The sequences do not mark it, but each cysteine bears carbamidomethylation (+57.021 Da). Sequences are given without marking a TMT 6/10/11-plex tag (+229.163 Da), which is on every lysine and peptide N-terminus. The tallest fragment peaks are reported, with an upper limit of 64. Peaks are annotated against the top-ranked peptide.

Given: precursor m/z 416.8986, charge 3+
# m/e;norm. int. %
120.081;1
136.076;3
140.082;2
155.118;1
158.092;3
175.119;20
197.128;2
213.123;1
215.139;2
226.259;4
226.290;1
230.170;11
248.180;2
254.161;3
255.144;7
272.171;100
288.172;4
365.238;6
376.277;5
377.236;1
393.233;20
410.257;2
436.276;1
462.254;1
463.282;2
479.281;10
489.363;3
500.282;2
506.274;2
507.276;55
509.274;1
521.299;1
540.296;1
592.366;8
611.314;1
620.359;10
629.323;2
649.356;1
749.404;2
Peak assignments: 175.119 y1 +R, 272.171 y2 +P, 500.282 y4 +LD, 629.323 y5 +E, 393.233 b1 +Y, 507.276 b2 +N, 620.359 b3 +I, 749.404 b4 +E, 158.092 y1-17, 254.161 y2-18, 255.144 y2-17, 611.314 y5-18, 365.238 a1, 479.281 a2, 592.366 a3, 136.076 immonium Y, 230.170 cleaved tag
Candidate peptides:
1. YNIELDPR, 99%
PTMs: only the fixed ones; Molecular formula: C53[13C]4H90N13[15N]O17; Precursor mass error: +2.1 ppm; Explained intensity: 86%; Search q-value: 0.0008; Residues the ladder does not order: L5-D6

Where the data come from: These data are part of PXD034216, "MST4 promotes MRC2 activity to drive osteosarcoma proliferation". Source species: Homo sapiens. Sample details: strain: SaOS-2; material: osteosarcoma cells; tmt mix: MST4 overexpression and empty vector control, three replicates each. Digestion of the proteins employed trypsin. Which instrument and fragmentation? Orbitrap Fusion and HCD.